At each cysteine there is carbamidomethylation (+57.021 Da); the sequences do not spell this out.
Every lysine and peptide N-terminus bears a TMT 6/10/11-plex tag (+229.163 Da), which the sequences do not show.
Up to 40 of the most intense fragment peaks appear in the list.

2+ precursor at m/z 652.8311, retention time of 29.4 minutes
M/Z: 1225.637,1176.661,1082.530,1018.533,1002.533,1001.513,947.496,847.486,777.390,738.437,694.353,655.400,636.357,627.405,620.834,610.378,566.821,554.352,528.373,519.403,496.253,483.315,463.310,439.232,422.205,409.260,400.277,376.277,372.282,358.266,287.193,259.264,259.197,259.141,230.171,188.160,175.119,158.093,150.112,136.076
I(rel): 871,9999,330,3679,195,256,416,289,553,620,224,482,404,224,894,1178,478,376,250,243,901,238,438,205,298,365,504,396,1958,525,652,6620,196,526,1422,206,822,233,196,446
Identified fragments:
- imm. Y, 136.076
- y1-NH3+, 158.093
- y1+, 175.119
- intact tag, 230.171
- y2-NH3+, 259.141
- a1+, 259.197
- b1+, 287.193
- a2+, 372.282
- b2+, 400.277
- y3-NH3+, 422.205
- y3+, 439.232
- b3-CH4SO+, 483.315
- b4-CH4SO+, 554.352
- p-CH4SO++, 620.834
- b5-CH4SO+, 655.400
- y6-CH4SO+, 694.353
Ranked matches:
1. GIM[Oxidation]ATM[Oxidation]YTR (90%)
Chemical formula: C52[13C]4H94N13[15N]O17S2
Intensity explained: 24%
Species: Bacillus subtilis
Neutral mass: 1303.648 Da
Order not shown by the fragments: M3-M6, Y7-T8

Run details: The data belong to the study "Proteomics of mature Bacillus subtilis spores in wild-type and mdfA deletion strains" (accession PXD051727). The sample was prepared from Bacillus subtilis PY79. Conditions of this sample: strain: PY79; material: mature spores; extract: high pH reversed-phase peptide fraction; fraction: 3. Protease for the digest: trypsin. The instrument was Orbitrap Fusion.